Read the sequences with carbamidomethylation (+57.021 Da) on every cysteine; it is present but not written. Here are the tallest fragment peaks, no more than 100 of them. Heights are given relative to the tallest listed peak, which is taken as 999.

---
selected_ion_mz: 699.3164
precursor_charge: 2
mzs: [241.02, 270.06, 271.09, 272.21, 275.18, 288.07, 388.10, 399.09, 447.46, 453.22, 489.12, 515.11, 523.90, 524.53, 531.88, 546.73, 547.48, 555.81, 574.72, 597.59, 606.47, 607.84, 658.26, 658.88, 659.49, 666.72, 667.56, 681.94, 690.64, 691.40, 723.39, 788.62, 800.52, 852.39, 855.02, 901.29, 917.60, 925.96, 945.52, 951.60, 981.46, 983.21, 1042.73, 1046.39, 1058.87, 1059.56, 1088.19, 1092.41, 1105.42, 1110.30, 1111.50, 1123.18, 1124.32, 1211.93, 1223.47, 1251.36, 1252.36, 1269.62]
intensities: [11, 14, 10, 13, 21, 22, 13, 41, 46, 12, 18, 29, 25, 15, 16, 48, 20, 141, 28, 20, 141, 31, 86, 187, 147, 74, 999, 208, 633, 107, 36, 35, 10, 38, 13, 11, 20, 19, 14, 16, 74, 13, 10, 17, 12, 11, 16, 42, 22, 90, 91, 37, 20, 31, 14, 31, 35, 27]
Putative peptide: WTEEEM[Oxidation]ETAKK
Confidence: 99%
Modified residues: oxidation on M6
Molecular formula: C59H92N14O23S
Theoretical neutral mass: 1396.6180 Da
Intensity explained: 38%
Backbone bonds with an ion: 8 of 10
Protein: Nuclear receptor corepressor 2 (NCOR2, Q9Y618)
Residues: 615-625
Matched peaks:
- 690.64: precursor-18^2+
- 606.47: y10^2+
- 555.81: y9^2+
- 1110.30: y9
- 658.26: b5-17
- 981.46: y8
- 546.73: y9-18^2+
- 447.46: y4
- 1092.41: y9-18
- 399.09: b3-18
- 852.39: y7
- 723.39: y6
- 1251.36: b10
- 1105.42: b9-18
- 288.07: b2
- 275.18: y2

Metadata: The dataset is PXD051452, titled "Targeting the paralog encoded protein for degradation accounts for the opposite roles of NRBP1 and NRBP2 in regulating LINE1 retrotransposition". Sample species: Homo sapiens. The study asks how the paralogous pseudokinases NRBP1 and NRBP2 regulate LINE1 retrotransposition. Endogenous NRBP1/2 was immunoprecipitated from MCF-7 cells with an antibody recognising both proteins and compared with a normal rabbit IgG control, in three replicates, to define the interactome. Experimental condition: strain: MCF-7; material: cells; extract: immunoprecipitate, in-gel trypsin digest. Protein cleavage by trypsin. Fragment tolerance: 0.5 m/z.